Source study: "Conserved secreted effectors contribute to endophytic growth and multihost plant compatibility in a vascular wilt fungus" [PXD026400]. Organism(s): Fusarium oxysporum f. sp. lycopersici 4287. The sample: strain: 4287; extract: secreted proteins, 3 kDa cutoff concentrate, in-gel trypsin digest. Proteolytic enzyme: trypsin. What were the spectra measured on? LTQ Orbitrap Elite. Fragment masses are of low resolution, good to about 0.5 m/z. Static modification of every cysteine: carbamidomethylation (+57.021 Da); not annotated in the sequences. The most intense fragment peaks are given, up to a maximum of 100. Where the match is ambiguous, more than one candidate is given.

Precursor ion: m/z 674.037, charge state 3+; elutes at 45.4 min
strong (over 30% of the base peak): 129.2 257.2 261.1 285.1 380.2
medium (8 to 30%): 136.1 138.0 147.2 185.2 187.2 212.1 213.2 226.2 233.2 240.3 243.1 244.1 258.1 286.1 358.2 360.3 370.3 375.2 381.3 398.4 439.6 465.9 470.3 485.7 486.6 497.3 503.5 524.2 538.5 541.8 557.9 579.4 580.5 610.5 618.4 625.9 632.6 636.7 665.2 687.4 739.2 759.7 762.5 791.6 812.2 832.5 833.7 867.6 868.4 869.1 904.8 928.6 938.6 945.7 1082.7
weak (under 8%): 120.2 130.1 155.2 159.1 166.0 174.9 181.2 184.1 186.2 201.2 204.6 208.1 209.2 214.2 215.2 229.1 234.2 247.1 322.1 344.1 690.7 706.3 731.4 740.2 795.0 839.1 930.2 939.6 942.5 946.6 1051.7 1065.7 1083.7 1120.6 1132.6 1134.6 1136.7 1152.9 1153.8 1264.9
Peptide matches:
- HFIVIEQAHLTIDKNNK (firm, 99%)
Molecular formula: C91H146N26O26 | Theoretical neutral mass: 2019.0902 Da | Share of listed intensity explained: 54% | Bonds covered: 14 of 16 | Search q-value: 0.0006 | Protein match: DUF7907 domain-containing protein (FOXG_07845, A0A0J9V255) | Location: 167-183 | Neutral mass: 2019.089 Da
Identified fragments: {"147.2": "y1", "261.1": "y2", "375.2": "y3", "503.5": "y4", "618.4": "y5", "731.4": "y6", "832.5": "y7", "945.7": "y8", "1082.7": "y9", "1153.8": "y10", "762.5": "y13^2", "812.2": "y14^2", "868.4": "y15^2", "285.1": "b2", "398.4": "b3", "497.3": "b4", "610.5": "b5", "867.6": "b7", "938.6": "b8", "538.5": "b9^2", "759.7": "b13^2", "129.2": "y1-H2O", "358.2": "y3-NH3", "1065.7": "y9-NH3", "1136.7": "y10-NH3", "380.2": "b3-H2O", "257.2": "a2", "370.3": "a3 or b6^2", "541.8": "y9^2 or y14^3", "928.6": "b16-H2O^2 or y8-NH3", "120.2": "immonium F", "381.3": "b3-H2O 13C", "939.6": "b8 13C", "946.6": "y8 13C", "1083.7": "y9 13C"}